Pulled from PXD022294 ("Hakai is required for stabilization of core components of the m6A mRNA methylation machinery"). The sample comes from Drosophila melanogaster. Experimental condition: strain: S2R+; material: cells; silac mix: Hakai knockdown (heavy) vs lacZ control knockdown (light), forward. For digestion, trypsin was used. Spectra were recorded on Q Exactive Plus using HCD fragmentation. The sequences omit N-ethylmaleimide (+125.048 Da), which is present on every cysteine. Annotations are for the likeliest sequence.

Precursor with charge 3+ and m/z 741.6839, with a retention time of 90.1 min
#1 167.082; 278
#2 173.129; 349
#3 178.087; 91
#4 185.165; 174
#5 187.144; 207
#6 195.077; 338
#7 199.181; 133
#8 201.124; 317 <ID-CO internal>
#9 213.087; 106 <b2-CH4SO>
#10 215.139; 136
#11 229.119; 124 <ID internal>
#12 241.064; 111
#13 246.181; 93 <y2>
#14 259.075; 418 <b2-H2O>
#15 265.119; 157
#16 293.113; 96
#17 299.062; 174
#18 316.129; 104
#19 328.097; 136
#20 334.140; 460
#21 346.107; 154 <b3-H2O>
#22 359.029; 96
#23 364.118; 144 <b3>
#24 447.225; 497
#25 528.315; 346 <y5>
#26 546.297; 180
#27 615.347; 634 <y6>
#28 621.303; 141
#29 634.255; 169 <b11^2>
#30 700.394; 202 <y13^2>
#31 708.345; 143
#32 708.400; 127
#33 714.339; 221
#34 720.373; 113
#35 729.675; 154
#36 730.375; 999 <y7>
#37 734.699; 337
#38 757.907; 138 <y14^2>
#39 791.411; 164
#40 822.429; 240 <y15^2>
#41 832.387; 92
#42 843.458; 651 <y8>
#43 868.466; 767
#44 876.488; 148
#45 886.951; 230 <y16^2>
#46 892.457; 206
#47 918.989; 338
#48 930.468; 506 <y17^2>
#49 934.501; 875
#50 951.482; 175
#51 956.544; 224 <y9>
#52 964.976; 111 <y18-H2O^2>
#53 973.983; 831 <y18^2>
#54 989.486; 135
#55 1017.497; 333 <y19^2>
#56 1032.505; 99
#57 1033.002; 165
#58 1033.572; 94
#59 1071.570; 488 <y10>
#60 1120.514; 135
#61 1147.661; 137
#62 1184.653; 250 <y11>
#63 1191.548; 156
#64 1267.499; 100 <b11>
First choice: (+42.01)-M(+15.99)SSSEEDSKIDLLDSPANVK (good)
Modifications: acetylation on the N-terminus and oxidation on M1
Theoretical neutral mass: 2222.0260 Da
Error: +1.7 ppm
Bonds covered: 15 of 19
From protein: Tyrosine--tRNA ligase (TyrRS, Q9VV60)
Residues: 222-241
Taxon: Drosophila melanogaster
Neutral mass: 2222.030 Da